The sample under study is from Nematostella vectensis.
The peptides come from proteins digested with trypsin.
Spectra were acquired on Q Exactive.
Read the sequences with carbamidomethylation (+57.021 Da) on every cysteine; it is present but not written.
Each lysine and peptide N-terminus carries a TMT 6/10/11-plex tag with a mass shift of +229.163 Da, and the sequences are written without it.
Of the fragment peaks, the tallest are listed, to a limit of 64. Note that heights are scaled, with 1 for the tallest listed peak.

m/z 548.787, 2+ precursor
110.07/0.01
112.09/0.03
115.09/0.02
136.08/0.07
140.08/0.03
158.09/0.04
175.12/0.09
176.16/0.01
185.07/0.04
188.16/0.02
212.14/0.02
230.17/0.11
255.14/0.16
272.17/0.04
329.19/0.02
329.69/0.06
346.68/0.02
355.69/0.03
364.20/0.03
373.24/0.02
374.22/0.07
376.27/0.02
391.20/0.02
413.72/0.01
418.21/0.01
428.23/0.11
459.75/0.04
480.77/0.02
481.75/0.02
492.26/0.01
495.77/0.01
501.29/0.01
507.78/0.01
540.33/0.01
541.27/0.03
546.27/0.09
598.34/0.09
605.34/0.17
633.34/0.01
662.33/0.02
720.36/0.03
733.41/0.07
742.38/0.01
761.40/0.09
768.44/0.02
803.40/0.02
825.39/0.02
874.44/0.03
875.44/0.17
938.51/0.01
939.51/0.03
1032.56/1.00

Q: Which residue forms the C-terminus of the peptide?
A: Arginine, written R.

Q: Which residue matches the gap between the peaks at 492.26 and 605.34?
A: The two peaks differ by 113.08; this matches leucine or isoleucine (L/I), residue mass 113.08.

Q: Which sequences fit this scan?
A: M(ox)DLGYPR - 99%

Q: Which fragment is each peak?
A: 175.12: y1, 272.17: y2, 492.26: y4, 605.34: y5, 720.36: y6, 662.33: b4, 825.39: b5, 158.09: y1-NH3, 255.14: y2-NH3, 418.21: y3-NH3, 428.23: b2-CH4SO, 598.34: b4-CH4SO, 761.40: b5-CH4SO, 112.09: imm R-NH3, 136.08: imm Y, 230.17: intact tag

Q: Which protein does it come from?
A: Peptidase metallopeptidase domain-containing protein (NEMVEDRAFT_v1g83189, A7RJ22), residues 390 to 396.

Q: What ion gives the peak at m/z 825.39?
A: m/z: 825.39 | Ion: b5 | Description: the first 5 residues (MDLGY), charge 1+

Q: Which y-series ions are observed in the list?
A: y1, y2, y4, y5 and y6.

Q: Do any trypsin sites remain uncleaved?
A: None were missed.